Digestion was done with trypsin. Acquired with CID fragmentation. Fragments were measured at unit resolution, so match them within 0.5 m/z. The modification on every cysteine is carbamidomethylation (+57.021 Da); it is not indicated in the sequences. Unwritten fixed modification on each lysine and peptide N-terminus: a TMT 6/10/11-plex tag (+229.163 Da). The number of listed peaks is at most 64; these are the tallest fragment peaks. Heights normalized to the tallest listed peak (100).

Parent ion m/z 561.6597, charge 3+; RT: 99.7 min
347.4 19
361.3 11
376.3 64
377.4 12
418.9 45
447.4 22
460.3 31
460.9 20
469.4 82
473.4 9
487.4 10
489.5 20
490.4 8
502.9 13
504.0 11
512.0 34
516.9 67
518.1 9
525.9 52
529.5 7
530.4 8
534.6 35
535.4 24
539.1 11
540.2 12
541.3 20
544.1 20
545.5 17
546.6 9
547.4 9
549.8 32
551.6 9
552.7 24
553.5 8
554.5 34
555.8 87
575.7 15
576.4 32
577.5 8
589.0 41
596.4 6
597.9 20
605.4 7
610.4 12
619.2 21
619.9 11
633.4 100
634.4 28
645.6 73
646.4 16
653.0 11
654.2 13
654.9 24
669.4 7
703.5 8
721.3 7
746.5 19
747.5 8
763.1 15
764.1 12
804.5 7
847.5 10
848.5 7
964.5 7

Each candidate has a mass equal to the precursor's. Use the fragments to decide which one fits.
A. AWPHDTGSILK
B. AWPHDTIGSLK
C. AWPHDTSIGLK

AWPHDTIGSLK, listed as B. The b and y ions that match come to 13 for A, 16 for B and 13 for C.

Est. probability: 99%
Matched peaks: 376.3: y1+, 489.5: y2+, 576.4: y3+, 633.4: y4+, 746.5: y5+, 847.5: y6+, 487.4: b2+, 721.3: b4+, 418.9: b5++, 469.4: b6++, 525.9: b7++, 554.5: b8++, 597.9: b9++, 703.5: b4-H2O+, 516.9: b7-H2O++, 545.5: b8-H2O++, 589.0: b9-H2O++, 645.6: b10-H2O++, 555.8: p-H2O+++, 377.4: y1+ M+1, 490.4: y2+ M+1, 577.5: y3+ M+1, 634.4: y4+ M+1, 747.5: y5+ M+1, 848.5: y6+ M+1